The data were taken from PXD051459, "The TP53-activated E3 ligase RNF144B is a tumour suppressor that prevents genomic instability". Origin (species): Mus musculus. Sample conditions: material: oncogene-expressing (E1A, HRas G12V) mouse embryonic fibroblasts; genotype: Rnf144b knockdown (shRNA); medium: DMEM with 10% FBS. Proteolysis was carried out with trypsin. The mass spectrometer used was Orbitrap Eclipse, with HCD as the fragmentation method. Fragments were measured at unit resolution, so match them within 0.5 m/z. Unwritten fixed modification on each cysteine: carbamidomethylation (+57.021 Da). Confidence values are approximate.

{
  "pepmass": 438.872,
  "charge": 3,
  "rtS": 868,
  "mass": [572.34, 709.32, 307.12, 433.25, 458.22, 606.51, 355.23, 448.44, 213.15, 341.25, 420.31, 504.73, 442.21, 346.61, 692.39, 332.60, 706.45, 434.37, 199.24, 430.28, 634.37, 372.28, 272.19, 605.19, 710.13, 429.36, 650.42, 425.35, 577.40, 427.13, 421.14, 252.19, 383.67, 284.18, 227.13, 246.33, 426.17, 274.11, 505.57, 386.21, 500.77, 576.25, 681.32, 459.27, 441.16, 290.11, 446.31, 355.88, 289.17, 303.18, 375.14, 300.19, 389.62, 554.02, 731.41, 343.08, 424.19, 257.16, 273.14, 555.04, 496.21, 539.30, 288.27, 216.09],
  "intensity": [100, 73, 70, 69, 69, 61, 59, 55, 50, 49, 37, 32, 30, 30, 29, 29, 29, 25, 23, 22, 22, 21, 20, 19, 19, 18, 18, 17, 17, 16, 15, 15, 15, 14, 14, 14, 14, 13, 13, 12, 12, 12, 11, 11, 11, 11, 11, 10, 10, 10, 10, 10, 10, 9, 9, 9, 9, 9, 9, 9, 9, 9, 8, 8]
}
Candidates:
#1 RGEDNHWICK (99%)
Elemental formula: C55H83N19O17S
Theoretical neutral mass: 1313.5935 Da
Intensity explained: 48%
Cleavages seen: 5 of 9
Protein: Tubulin--tyrosine ligase-like protein 12 (Ttll12, Q3UDE2)
Location: 405-414
Assignments: y2-18 (289.17) | y2-17 (290.11) | y2 (307.12) | b6^2 (355.23) | y5^2 (372.28) | y3 (420.31) | y6^2 (429.36) | precursor-18^3 (433.25) | b7^2 (448.44) | b4 (458.22) | b4 isotope (459.27) | b8^2 (504.73) | b5 (572.34) | y4 (606.51) | b6 (709.32) | b6 isotope (710.13)